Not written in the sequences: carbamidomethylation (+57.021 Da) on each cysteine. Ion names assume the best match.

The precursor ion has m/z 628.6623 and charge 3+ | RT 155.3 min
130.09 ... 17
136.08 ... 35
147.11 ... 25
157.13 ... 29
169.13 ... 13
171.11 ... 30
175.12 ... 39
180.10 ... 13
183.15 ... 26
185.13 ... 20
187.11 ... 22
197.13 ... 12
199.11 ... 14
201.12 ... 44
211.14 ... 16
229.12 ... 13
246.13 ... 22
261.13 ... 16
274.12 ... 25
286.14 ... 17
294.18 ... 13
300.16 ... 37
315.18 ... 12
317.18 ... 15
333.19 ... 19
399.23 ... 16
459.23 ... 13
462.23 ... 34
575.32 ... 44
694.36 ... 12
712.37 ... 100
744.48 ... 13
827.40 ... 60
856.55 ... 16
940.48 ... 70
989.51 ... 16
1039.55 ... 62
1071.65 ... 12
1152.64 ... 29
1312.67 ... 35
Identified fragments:
a2+ 171.11
y1+ 175.12
internal PL-CO 183.15
b2+ 199.11
internal LD-CO 201.12
internal PL 211.14
internal LD 229.12
internal LC-CO 246.13
internal LM(ox) 261.13
internal LC 274.12
b3-H2O+ 294.18
y3-H2O+ 315.18
y3+ 333.19
b4+ 459.23
y4+ 462.23
y5+ 575.32
y6-H2O+ 694.36
y6+ 712.37
y7+ 827.40
y8+ 940.48
y9+ 1039.55
y10+ 1152.64
y11+ 1312.67
Peptide call: TPLM(ox)LCIVLDHLESAR
Confidence in the match: very strong
Next best: none close
Calculated mass: 1882.9645 Da
Mass error: +0.3 ppm
Explained intensity: 70%
Cleavages seen: 12 of 15
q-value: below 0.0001
Protein match: ANK_REP_REGION domain-containing protein (A0A3Q0KJ74)

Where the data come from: Sample source (organism): Schistosoma mansoni. Protease used: trypsin.